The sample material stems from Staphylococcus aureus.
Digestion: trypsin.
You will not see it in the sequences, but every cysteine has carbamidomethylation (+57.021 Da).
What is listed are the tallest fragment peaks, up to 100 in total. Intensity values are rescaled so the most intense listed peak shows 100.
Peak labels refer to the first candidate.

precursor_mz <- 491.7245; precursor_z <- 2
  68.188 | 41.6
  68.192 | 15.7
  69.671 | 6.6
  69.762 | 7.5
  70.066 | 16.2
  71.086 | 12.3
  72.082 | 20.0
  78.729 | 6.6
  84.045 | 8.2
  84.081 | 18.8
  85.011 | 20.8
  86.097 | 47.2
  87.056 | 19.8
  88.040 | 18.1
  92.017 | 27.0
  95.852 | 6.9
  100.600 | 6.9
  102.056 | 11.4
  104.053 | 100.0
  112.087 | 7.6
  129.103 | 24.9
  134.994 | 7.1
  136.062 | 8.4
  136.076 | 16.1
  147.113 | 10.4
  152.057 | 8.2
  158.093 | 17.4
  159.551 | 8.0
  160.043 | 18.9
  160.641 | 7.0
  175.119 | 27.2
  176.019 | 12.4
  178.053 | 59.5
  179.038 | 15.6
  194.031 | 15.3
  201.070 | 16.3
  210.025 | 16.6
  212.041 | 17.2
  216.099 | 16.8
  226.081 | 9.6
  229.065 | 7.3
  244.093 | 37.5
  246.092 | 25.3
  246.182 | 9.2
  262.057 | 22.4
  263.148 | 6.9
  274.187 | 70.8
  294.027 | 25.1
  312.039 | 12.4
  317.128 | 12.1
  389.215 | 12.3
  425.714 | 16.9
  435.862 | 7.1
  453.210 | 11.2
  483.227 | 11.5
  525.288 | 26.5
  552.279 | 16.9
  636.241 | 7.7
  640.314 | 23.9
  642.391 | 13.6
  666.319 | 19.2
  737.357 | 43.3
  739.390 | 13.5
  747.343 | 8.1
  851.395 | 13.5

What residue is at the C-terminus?
R (arginine).

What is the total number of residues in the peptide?
A total of 8 residues.

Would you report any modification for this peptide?
No modification to report.

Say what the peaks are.
mz,ion
175.12,y1
274.19,y2
389.22,y3
552.28,y4
666.32,y5
737.36,y6
851.40,y7
246.09,b2
317.13,b3
158.09,y1-NH3
229.07,b2-NH3
72.08,immonium V
87.06,immonium N
88.04,immonium D
104.05,immonium M
112.09,immonium R-NH3
136.08,immonium Y

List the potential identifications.
#1 MNANYDVR (confidence 0.99)

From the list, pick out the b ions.
b2 and b3.